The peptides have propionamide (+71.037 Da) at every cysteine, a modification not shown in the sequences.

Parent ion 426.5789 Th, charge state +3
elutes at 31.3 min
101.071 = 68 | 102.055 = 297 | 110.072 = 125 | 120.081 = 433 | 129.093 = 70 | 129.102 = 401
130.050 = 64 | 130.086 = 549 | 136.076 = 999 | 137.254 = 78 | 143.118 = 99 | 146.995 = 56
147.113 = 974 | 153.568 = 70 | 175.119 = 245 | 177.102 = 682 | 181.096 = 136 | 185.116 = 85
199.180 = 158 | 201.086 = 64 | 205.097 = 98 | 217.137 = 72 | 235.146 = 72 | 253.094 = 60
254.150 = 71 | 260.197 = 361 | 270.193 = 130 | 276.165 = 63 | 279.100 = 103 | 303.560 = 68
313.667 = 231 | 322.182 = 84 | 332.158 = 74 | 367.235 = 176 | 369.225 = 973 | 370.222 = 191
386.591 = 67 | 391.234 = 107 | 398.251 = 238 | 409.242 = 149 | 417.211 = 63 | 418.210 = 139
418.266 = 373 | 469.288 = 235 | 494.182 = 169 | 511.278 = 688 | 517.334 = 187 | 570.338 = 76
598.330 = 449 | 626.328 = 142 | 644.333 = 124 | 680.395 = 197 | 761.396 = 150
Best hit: RIQAEYVSALK
Confidence: 0.99
Mods: none | Elemental formula: C57H96N16O17 | Calculated monoisotopic mass: 1276.7139 Da | Share of listed intensity explained: 48% | Backbone bonds with an ion: 8 of 10 | From protein: MMAA protein (MMAA, A6QQI8) | Protein positions: 303-313 | Observed mass: 1276.715 Da
Peak identities:
101.071 = 68 <Imm-Q> | 102.055 = 297 <Imm-E> | 110.072 = 125 <?> | 120.081 = 433 <?> | 129.093 = 70 <?> | 129.102 = 401 <y1-H2O>
130.050 = 64 <?> | 130.086 = 549 <y1-NH3> | 136.076 = 999 <Imm-Y> | 137.254 = 78 <?> | 143.118 = 99 <?> | 146.995 = 56 <?>
147.113 = 974 <y1> | 153.568 = 70 <?> | 175.119 = 245 <?> | 177.102 = 682 <?> | 181.096 = 136 <?> | 185.116 = 85 <?>
199.180 = 158 <?> | 201.086 = 64 <internal-AE> | 205.097 = 98 <?> | 217.137 = 72 <?> | 235.146 = 72 <b4++> | 253.094 = 60 <?>
254.150 = 71 <?> | 260.197 = 361 <y2> | 270.193 = 130 <b2> | 276.165 = 63 <?> | 279.100 = 103 <?> | 303.560 = 68 <?>
313.667 = 231 <?> | 322.182 = 84 <?> | 332.158 = 74 <?> | 367.235 = 176 <?> | 369.225 = 973 <?> | 370.222 = 191 <?>
386.591 = 67 <?> | 391.234 = 107 <?> | 398.251 = 238 <b3> | 409.242 = 149 <?> | 417.211 = 63 <?> | 418.210 = 139 <?>
418.266 = 373 <y4> | 469.288 = 235 <b4> | 494.182 = 169 <?> | 511.278 = 688 <?> | 517.334 = 187 <y5> | 570.338 = 76 <a5>
598.330 = 449 <b5> | 626.328 = 142 <?> | 644.333 = 124 <?> | 680.395 = 197 <y6> | 761.396 = 150 <b6>

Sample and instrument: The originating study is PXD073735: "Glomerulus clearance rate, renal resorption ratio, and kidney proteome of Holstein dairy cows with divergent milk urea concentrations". Species: Bos taurus. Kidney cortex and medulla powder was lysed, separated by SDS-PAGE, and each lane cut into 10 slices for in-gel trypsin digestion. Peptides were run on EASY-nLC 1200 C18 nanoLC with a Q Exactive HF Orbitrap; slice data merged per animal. Experimental condition: strain: German Holstein; material: kidney cortex and medulla; medium: total mixed ration, 15% crude protein. The peptides result from digestion with trypsin. Which instrument? Q Exactive HF.